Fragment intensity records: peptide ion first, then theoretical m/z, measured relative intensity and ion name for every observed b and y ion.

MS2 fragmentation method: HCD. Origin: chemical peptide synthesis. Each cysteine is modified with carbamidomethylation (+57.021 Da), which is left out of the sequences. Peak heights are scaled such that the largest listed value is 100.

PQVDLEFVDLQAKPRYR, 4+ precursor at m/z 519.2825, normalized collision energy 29
175.119	2	y1
226.119	11	b2
296.172	1	y4^2
306.847	1	y7^3
325.187	7	b3
338.182	1	y2
344.542	4	y8^3
360.219	1	y5^2
382.884	5	y9^3
395.738	5	y6^2
415.907	14	y10^3
440.214	15	b4
459.767	14	y7^2
464.930	15	y11^3
507.944	1	y12^3
516.309	30	y8^2
545.639	1	y13^3
553.298	19	b5
573.823	100	y9^2
583.981	1	y14^3
591.336	1	y4
617.004	4	y15^3
623.357	45	y10^2
659.690	1	y16^3
682.341	26	b6
696.891	33	y11^2
761.412	5	y12^2
817.954	1	y13^2
829.409	11	b7
875.468	2	y14^2
1043.504	1	b9

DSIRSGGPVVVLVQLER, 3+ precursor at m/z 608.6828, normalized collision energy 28
175.119	8	y1
203.066	1	b2
273.156	1	y4^2
304.162	11	y2
322.690	4	y5^2
337.167	1	b7^2
379.232	4	y6^2
385.693	21	b8^2
417.246	17	y3
428.766	4	y7^2
435.227	27	b9^2
472.251	2	b4
478.300	1	y8^2
484.762	60	b10^2
534.296	31	b11^2
545.304	45	y4
559.283	1	b5
590.838	11	b12^2
616.305	1	b6
640.372	2	b13^2
644.373	100	y5
673.326	17	b7
754.949	1	y14^2
757.457	80	y6
760.943	1	b15^2
856.525	47	y7
869.448	67	b9
955.594	15	y8
968.516	67	b10
1054.662	1	y9
1067.584	29	b11
1180.668	5	b12
1279.737	1	b13

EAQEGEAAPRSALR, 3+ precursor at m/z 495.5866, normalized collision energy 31
175.119	9	y1
201.087	4	b2
329.146	2	b3
350.217	12	y6^2
385.735	14	y7^2
421.254	33	y8^2
485.775	10	y9^2
514.286	100	y10^2
578.807	79	y11^2
642.836	29	y12^2
678.355	4	y13^2

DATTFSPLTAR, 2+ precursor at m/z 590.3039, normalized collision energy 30
175.119	3	y1
187.071	25	b2
246.156	3	y2
279.174	5	y5^2
288.119	14	b3
322.690	3	y6^2
347.204	4	y3
389.167	3	b4
396.224	1	y7^2
446.748	1	y8^2
460.288	3	y4
536.235	1	b5
557.341	65	y5
623.267	1	b6
644.373	100	y6
791.441	92	y7
892.489	54	y8
993.536	14	y9

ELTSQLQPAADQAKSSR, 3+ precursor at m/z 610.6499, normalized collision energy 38
175.119	6	y1
239.143	1	y4^2
243.134	16	b2
262.151	4	y2
338.690	3	y6^2
344.182	4	b3
349.183	16	y3
396.204	5	y7^2
431.723	12	y8^2
467.241	16	y9^2
477.278	13	y4
515.767	60	y10^2
548.315	18	y5
559.272	1	b5
579.797	1	y11^2
636.339	3	y12^2
672.356	1	b6
676.374	36	y6
791.401	22	y7
862.438	26	y8
933.475	24	y9
1030.528	100	y10
1158.586	6	y11
1271.670	4	y12

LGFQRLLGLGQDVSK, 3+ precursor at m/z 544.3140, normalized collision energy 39
147.113	34	y1
171.113	32	b2
234.145	100	y2
301.674	9	b5^2
318.181	2	b3
333.213	36	y3
358.216	2	b6^2
443.269	1	b8^2
446.240	2	b4
448.240	26	y4
576.299	6	y5
593.351	6	y11^2
602.341	50	b5
633.320	63	y6
657.380	10	y12^2
699.399	2	b13^2
715.425	58	b6
730.915	17	y13^2
746.404	11	y7
759.425	56	y14^2
803.426	43	y8
828.509	14	b7
885.531	56	b8
916.510	9	y9
998.615	3	b9
1029.594	3	y10
1055.636	2	b10
1298.722	2	b12